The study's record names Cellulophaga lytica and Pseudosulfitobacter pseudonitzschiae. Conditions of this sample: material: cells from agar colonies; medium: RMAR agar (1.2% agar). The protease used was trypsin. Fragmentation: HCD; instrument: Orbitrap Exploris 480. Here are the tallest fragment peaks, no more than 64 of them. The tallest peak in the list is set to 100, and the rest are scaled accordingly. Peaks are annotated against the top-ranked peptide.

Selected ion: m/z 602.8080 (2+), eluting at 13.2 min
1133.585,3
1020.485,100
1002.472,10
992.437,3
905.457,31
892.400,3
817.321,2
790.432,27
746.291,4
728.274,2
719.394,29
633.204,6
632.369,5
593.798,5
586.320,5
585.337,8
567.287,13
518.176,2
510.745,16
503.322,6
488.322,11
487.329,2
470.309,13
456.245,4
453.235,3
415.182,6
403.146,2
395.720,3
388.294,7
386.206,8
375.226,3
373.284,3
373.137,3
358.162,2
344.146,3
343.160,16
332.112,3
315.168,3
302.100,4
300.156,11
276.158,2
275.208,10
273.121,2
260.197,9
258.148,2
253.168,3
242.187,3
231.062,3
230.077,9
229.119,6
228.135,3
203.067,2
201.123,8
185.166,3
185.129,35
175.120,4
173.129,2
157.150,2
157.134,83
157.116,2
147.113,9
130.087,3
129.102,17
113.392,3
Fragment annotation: y9 at 1020.485, a2 at 157.134, b2 at 185.129, y8 at 905.457, y6 at 719.394, y7 at 790.432, y1-H2O at 129.102, y9(2+) at 510.745, y10(2+) at 567.287, b3 at 300.156, y9-H2O at 1002.472, y2 at 275.208, y1 at 147.113, internal LD-CO at 201.123, y3 at 388.294, internal LD at 229.119, y4 at 503.322, b4 at 415.182, y5 at 632.369, precursor-H2O(2+) at 593.798, internal DDA at 302.100, y8(2+) at 453.235, y1-NH3 at 130.087, internal LK at 242.187, y7(2+) at 395.720, internal LDD at 344.146, internal DD at 231.062, internal SED at 332.112, internal DD-CO at 203.067, b8 at 817.321, internal EDL at 358.162, internal DASE at 403.146
Top hit: ALDDASEDLKK
Certainty: very strong
Mods: none | Calculated mass: 1203.5983 Da | Precursor error: +2.6 ppm | Source protein: Ribosome-recycling factor (frr, F0RC25) | Protein's organism: Cellulophaga lytica | Observed mass: 1203.601 Da | Residues whose order the peaks leave open: none